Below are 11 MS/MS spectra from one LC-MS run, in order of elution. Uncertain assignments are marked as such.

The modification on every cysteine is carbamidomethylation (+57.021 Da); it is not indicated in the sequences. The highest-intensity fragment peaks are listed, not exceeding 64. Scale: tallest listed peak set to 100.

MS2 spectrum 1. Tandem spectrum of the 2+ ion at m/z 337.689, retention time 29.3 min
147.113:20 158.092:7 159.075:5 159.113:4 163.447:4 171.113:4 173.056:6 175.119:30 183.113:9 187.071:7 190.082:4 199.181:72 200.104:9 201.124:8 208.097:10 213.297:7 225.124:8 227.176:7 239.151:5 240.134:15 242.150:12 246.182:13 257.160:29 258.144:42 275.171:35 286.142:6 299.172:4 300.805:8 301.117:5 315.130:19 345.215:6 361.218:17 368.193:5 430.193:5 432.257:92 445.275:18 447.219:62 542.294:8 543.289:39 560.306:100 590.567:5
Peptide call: no reliable match
Neutral mass: 673.363 Da

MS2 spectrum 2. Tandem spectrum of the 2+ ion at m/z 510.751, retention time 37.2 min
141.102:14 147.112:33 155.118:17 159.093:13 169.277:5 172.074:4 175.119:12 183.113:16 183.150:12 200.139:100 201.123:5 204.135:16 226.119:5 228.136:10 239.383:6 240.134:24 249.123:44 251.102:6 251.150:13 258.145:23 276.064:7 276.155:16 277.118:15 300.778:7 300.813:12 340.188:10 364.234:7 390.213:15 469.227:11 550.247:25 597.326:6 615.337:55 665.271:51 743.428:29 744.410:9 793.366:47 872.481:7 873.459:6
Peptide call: no reliable match
Neutral mass: 1019.487 Da

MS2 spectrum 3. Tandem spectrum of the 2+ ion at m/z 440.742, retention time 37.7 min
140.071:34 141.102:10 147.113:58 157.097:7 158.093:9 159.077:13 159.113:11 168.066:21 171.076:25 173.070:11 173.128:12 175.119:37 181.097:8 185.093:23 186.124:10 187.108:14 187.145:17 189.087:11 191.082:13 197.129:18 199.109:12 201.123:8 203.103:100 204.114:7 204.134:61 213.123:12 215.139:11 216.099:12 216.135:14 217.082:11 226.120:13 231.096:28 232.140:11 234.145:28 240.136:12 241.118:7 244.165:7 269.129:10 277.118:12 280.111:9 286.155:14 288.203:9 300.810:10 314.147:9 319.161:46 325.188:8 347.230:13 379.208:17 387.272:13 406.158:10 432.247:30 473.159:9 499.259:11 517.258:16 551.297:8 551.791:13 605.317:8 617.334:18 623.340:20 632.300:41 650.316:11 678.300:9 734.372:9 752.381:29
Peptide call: KEFELSK
Probability: 80%
Neutral mass: 879.469 Da
Ions assigned: y1 = 147.113; y2 = 234.145; y3 = 347.230; y5 = 623.340; y6 = 752.381; b6 = 734.372; y2-H2O = 216.135; b2-H2O = 240.136; b2-NH3 = 241.118

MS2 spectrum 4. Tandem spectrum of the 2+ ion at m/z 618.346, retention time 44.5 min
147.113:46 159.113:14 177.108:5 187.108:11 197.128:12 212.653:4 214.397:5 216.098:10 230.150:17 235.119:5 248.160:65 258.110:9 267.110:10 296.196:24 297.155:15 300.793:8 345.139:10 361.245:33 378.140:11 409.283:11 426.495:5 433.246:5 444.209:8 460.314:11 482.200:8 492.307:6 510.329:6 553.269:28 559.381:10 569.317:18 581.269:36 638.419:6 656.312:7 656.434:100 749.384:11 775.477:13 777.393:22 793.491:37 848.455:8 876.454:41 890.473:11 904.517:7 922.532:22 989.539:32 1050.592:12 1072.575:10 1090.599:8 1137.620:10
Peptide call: unassigned
Neutral mass: 1234.677 Da
Seems to contain ions of: VSQEHPVVLTK, charge 2, m/z 618.85; its peaks: y1 = 147.113; b2 = 187.108; y2 = 248.160; y3 = 361.245; b4 = 444.209; y4 = 460.314; y5 = 559.381; b5 = 581.269; y6 = 656.434; b7 = 777.393; y7 = 793.491; b8 = 876.454; y8 = 922.532; b9 = 989.539; y9 = 1050.592; y10 = 1137.620

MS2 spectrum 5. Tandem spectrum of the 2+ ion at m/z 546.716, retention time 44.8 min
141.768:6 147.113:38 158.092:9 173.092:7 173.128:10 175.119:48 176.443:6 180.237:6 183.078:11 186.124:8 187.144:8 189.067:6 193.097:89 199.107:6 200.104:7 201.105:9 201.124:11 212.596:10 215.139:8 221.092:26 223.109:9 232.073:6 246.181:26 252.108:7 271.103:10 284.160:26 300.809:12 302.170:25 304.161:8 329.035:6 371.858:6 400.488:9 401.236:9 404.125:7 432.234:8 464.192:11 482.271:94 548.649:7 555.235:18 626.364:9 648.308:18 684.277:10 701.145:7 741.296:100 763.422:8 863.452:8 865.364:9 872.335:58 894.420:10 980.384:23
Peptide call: GYMGECGYR
Probability: 90%
Theoretical neutral mass: 1091.4165 Da | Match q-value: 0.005 | Neutral mass: 1091.417 Da
Ions assigned: y1 = 175.119; y4 = 555.235; y5 = 684.277; y6 = 741.296; y7 = 872.335; b2 = 221.092; y1-NH3 = 158.092; a2 = 193.097; GECG internal = 404.125

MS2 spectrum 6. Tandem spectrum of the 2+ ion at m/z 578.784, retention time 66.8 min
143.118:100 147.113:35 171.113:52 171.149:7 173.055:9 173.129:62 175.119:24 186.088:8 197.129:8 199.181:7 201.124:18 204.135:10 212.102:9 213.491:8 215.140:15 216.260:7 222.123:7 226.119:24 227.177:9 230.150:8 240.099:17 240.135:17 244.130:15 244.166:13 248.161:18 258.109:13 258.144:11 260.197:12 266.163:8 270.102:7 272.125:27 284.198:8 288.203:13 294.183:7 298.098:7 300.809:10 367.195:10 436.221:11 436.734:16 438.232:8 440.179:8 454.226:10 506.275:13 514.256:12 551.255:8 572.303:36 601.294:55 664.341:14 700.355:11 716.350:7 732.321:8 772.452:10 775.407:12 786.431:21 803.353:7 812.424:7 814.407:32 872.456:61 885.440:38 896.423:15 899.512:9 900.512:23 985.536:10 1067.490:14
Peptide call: none found
Neutral mass: 1155.553 Da
Seems to contain ions of: AVIPSHLAYGK, charge 2, m/z 578.33; its peaks: y1 = 147.113; b2 = 171.113; y2 = 204.135; b3 = 284.198; y3 = 367.195; y4 = 438.232; y7 = 775.407; y8 = 872.456

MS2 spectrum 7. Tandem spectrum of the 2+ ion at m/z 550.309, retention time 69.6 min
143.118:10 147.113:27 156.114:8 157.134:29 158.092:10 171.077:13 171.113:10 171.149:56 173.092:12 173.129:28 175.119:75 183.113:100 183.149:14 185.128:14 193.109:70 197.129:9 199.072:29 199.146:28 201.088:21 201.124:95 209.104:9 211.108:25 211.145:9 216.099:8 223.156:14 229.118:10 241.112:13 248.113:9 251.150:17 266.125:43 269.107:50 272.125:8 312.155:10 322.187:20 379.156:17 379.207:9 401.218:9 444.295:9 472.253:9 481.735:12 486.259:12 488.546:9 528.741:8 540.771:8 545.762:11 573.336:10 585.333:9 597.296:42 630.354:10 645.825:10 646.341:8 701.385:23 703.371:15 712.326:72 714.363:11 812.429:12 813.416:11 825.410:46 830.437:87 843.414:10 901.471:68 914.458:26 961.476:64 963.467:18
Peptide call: VVAEALENVR
Probability: 85%
Theoretical neutral mass: 1098.6033 Da | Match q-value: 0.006 | Species: Rattus norvegicus | Neutral mass: 1098.603 Da
Ions assigned: y1 = 175.119; y5 = 630.354; y6 = 701.385; y7 = 830.437; y8 = 901.471; b2 = 199.146; y1-NH3 = 158.092; y7-H2O = 812.429; y7-NH3 = 813.416; a2 = 171.149; AEA internal = 272.125

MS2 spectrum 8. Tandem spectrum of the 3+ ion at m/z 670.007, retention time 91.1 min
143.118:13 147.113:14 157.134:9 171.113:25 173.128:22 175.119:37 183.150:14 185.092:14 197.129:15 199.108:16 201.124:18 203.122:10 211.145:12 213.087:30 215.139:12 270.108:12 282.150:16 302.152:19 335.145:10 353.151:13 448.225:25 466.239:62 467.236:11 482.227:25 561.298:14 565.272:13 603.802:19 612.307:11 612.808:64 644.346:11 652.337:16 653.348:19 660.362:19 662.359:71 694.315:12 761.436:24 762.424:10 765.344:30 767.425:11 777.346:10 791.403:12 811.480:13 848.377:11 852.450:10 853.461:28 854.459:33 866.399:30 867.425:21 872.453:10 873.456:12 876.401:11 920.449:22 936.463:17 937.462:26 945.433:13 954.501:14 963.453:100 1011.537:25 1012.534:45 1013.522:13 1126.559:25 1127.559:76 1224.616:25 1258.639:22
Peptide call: no reliable match
Neutral mass: 2006.999 Da

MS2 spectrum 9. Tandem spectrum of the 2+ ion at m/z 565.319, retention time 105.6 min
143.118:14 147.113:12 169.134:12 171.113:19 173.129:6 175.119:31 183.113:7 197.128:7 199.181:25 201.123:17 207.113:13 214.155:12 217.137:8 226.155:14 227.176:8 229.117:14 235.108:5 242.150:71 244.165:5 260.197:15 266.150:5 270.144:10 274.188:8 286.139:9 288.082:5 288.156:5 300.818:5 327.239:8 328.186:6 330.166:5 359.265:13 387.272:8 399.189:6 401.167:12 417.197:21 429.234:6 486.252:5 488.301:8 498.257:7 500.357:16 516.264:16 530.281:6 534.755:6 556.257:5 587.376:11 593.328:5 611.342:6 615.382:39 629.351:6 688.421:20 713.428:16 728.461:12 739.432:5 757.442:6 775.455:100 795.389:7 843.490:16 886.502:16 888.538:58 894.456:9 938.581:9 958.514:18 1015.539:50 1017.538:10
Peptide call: no reliable match
Neutral mass: 1128.623 Da

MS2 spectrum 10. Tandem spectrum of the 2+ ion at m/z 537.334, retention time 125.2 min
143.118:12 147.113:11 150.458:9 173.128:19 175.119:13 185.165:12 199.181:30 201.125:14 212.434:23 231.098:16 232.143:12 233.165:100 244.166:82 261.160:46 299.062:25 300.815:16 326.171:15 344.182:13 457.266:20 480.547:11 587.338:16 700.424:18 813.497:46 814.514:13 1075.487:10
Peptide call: FLLITEIPK
Probability: 95%
Theoretical neutral mass: 1072.6532 Da | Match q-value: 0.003 | Species: Rattus norvegicus | Neutral mass: 1072.653 Da
Ions assigned: y1 = 147.113; y2 = 244.166; y5 = 587.338; y6 = 700.424; b2 = 261.160; a2 = 233.165; TE internal = 231.098; ITE-H2O internal = 326.171; ITE internal = 344.182; LITE internal = 457.266

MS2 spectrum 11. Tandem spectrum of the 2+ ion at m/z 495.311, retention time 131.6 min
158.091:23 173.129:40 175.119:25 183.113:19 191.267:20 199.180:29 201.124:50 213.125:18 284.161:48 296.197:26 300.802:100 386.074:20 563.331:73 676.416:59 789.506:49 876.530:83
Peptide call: ISLIQIFR
Probability: 95%
Theoretical neutral mass: 988.6070 Da | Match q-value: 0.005 | Species: Rattus norvegicus | Neutral mass: 988.607 Da
Ions assigned: y1 = 175.119; y4 = 563.331; y5 = 676.416; y6 = 789.506; y7 = 876.530; b2 = 201.124; y1-NH3 = 158.091; b2-H2O = 183.113; b3-H2O = 296.197; a2 = 173.129

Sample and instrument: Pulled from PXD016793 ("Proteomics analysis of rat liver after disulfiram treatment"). Taxon: Rattus norvegicus. Liver homogenized in sodium deoxycholate buffer, reduced/alkylated (TCEP, chloroacetamide), trypsin digested, SDB-RPS StageTip cleanup; nanoLC C18 120 min gradient, Q Exactive HF-X DDA top20 HCD positive mode; MaxQuant LFQ. Sample conditions: strain: Sprague-Dawley; material: liver; treatment: none (standard diet alone); dose: 0 mg/kg body weight; medium: standard diet; time: 12 weeks. Proteins were cut into peptides with trypsin. Fragmentation used: HCD.